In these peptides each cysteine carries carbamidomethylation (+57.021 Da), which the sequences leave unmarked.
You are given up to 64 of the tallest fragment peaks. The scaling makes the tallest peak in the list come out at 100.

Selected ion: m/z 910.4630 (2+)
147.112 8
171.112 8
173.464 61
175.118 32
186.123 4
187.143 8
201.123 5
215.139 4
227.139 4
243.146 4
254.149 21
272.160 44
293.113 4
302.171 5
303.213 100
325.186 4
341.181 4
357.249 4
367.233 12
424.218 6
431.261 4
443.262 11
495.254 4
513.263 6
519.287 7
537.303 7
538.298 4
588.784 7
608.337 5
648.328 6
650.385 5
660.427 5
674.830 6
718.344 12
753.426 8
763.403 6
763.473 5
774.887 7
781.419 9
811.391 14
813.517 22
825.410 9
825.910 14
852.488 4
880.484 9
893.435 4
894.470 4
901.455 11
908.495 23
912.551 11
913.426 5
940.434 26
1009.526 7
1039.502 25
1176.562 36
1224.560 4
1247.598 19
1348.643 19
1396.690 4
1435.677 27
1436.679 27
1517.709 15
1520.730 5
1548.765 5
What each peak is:
- 171.112: b2
- 175.118: y1
- 187.143: int IT-CO
- 201.123: int IS
- 215.139: int IT
- 254.149: b3-H2O
- 272.160: b3
- 293.113: int EY
- 302.171: int TIS
- 303.213: y2
- 367.233: b4-H2O
- 519.287: y4
- 588.784: y9++
- 648.328: y5
- 674.830: y11++
- 718.344: y12++
- 753.426: a8
- 763.403: b8-H2O
- 774.887: y13++
- 781.419: b8
- 811.391: y6
- 825.410: y14++
- 825.910: y14++ iso1
- 852.488: a9
- 880.484: b9
- 901.455: precursor-H2O++
- 940.434: y7
- 1009.526: b10
- 1039.502: y8
- 1176.562: y9
- 1247.598: y10
- 1348.643: y11
- 1435.677: y12
- 1436.679: y12 iso1
- 1517.709: b14
- 1548.765: y13
Match: GITISTAHVEYETDKR (secure)
Theoretical neutral mass: 1818.9112 Da
Mass error: +0.1 ppm
Intensity explained: 71%
Bonds covered: 13 of 15
Precursor neutral mass: 1818.911 Da
Residues the ladder does not order: G1-I2, T13-D14

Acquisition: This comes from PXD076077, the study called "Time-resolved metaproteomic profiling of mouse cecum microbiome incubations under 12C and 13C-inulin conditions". For digestion, trypsin was used. Mass spectrometer Orbitrap Fusion, fragmentation HCD.